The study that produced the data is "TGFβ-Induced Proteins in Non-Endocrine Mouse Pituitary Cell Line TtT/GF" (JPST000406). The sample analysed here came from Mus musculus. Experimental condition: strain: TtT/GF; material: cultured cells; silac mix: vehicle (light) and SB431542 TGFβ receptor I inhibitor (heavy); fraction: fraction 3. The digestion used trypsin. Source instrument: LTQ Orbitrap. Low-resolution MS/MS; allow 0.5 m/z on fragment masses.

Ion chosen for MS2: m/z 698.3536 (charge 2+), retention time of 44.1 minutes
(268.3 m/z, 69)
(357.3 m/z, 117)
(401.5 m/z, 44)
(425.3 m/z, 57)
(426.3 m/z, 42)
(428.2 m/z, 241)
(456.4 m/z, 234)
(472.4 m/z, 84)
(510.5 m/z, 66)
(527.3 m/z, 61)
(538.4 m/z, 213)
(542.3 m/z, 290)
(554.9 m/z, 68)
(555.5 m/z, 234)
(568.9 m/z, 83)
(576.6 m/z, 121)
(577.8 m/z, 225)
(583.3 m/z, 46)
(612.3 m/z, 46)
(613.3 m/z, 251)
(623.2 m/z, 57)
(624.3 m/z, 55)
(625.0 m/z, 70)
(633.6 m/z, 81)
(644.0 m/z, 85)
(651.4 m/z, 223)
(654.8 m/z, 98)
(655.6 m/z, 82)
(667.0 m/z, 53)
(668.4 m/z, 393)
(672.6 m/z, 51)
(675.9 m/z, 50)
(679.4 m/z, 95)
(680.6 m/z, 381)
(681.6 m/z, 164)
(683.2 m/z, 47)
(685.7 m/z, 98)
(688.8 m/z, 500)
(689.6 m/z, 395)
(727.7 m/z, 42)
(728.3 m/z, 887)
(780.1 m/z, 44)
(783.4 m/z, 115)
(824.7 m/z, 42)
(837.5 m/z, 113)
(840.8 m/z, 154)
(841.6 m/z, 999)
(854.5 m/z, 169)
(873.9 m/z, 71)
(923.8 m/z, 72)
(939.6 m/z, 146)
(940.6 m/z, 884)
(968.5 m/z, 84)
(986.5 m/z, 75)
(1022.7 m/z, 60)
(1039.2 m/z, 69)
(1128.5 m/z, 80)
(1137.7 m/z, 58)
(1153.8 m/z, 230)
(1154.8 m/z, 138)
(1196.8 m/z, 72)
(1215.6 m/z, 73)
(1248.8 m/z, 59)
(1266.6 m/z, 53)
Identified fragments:
268.3  y2 +SR(+6.02)
428.2  y3 +C(+57.02)
542.3  y4 +N
613.3  y5 +A
728.3  y6 +D
841.6  y7 +L
940.6  y8 +V
1153.8  y10 +NV
357.3  b3 +IEN
456.4  b4 +V
555.5  b5 +V
668.4  b6 +L
783.4  b7 +D
854.5  b8 +A
968.5  b9 +N
1128.5  b10 +C(+57.02)
1215.6  b11 +S
1022.7  y9-NH3
538.4  b5-NH3
651.4  b6-NH3
837.5  b8-NH3
527.3  a5
1154.8  y10 iso1
Peptide matches:
- IENVVLDANC(+57.02)SR(+6.02) (99%)
Modifications: carbamidomethylation on C10 and a heavy SILAC label on R12 | Elemental formula: C50[13C]6H96N18O21S | Precursor error: +0.5 ppm | Explained intensity: 59% | Order not shown by the fragments: I1-E2